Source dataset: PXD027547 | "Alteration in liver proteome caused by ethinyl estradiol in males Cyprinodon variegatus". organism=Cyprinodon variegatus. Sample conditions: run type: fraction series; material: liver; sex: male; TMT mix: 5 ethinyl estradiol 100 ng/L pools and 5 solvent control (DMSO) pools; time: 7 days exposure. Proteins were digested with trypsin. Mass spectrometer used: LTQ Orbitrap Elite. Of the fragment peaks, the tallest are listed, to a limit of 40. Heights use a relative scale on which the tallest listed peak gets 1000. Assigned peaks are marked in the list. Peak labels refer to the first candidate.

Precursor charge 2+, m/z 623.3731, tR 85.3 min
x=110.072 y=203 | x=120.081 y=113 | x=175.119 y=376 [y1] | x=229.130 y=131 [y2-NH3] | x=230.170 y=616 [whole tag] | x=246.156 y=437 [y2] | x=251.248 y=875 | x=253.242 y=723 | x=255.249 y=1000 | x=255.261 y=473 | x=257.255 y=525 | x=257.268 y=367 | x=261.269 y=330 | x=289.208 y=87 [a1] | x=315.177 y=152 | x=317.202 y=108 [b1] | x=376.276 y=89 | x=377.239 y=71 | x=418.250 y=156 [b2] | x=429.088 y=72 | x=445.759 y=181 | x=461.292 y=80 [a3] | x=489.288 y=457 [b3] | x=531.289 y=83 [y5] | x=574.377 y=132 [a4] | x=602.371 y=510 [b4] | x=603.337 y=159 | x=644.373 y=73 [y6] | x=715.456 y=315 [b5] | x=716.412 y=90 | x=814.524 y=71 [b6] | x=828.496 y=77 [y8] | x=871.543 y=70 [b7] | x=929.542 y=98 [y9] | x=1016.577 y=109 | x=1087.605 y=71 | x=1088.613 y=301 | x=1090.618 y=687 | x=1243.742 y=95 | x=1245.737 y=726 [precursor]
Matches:
1. (tmt)-STAILVGEAR (prob. 99%)
Modifications: a TMT 6/10/11-plex tag on the N-terminus
Theoretical neutral mass: 1244.7291 Da
Error: +2.0 ppm
Bond coverage: 9 of 9
Protein match: Methylmalonate-semialdehyde/malonate-semialdehyde dehydrogenase [acylating], mitochondrial (A0A3Q2EJU0)
Organism: Cyprinodon variegatus
Precursor neutral mass: 1244.732 Da
Cleavage: one end was not made by the enzyme
Order not shown by the fragments: none